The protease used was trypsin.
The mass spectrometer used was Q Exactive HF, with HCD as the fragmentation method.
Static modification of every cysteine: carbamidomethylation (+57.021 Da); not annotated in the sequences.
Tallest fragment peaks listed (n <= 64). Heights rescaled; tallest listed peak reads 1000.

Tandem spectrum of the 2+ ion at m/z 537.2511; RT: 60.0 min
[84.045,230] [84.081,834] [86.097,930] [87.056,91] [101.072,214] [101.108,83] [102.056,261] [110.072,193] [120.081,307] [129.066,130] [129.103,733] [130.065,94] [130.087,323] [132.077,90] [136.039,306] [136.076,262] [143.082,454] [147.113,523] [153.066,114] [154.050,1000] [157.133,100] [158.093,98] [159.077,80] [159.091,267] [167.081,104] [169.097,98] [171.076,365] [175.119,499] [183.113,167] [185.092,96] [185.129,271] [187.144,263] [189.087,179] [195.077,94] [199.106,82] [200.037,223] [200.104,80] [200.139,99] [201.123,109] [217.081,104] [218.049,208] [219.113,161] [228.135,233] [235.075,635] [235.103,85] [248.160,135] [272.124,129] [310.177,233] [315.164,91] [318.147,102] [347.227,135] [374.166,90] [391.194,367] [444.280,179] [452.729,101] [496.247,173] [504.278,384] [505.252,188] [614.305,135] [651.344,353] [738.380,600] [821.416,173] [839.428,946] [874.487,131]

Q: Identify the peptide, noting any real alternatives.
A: {"SM(ox)TSFLSER": "99%"}

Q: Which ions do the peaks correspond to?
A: 175.119 = y1 | 391.194 = y3 | 504.278 = y4 | 651.344 = y5 | 738.380 = y6 | 839.428 = y7 | 235.075 = b2 | 158.093 = y1-NH3 | 374.166 = y3-NH3 | 821.416 = y7-H2O | 171.076 = b2-CH4SO | 272.124 = b3-CH4SO | 505.252 = parent-CH4SO^2 | 84.045 = immonium E-H2O | 86.097 = immonium L/I | 102.056 = immonium E | 120.081 = immonium F

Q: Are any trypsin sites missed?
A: No, none.

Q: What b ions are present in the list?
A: b2.